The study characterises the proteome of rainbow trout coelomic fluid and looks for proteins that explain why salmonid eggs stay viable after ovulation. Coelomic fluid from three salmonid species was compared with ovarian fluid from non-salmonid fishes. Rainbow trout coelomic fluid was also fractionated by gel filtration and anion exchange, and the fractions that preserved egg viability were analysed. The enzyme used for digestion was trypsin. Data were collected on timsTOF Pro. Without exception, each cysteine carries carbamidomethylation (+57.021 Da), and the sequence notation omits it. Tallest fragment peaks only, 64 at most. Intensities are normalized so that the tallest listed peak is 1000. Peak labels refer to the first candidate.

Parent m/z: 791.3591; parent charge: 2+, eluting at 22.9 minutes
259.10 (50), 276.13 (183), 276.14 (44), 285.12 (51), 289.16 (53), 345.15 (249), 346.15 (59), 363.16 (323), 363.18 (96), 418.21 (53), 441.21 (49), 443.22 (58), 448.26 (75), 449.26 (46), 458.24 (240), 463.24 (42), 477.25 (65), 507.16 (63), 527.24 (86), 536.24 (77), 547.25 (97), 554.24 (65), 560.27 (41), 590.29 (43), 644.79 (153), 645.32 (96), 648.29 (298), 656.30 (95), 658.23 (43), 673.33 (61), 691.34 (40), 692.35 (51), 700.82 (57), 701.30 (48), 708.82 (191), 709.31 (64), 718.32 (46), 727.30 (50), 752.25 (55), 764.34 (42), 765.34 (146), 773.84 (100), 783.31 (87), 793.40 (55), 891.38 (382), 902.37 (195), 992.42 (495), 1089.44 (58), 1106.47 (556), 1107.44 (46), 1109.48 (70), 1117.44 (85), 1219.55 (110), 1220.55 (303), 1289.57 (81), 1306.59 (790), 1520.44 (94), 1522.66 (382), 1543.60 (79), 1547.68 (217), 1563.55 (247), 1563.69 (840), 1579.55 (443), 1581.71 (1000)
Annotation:
- 289.16: y2 +NR
- 418.21: y3 +E
- 547.25: y4 +E
- 648.29: y5 +T
- 891.38: y7 +EN
- 992.42: y8 +T
- 1106.47: y9 +N
- 1219.55: y10 +I
- 1306.59: y11 +S
- 276.13: b2 +FQ
- 363.16: b3 +S
- 590.29: b5 +IN
- 691.34: b6 +T
- 1089.44: y9-17
- 1289.57: y11-17
- 644.79: y11-18(2+)
- 708.82: y12-18(2+)
- 709.31: y12-17(2+)
- 259.10: b2-17
- 345.15: b3-18
- 458.24: b4-18
- 673.33: b6-18
- 1581.71: prec
- 443.22: QSIN internal
Top hit: FQSINTENTEENR
Chance of being right: 99%
Lower-ranked matches: n/a
Mass error: -1.9 ppm
Bond coverage: 9 of 12
Neutral mass: 1580.704 Da
Order not fixed by the main ion series: F1-Q2, E7-N8, N12-R13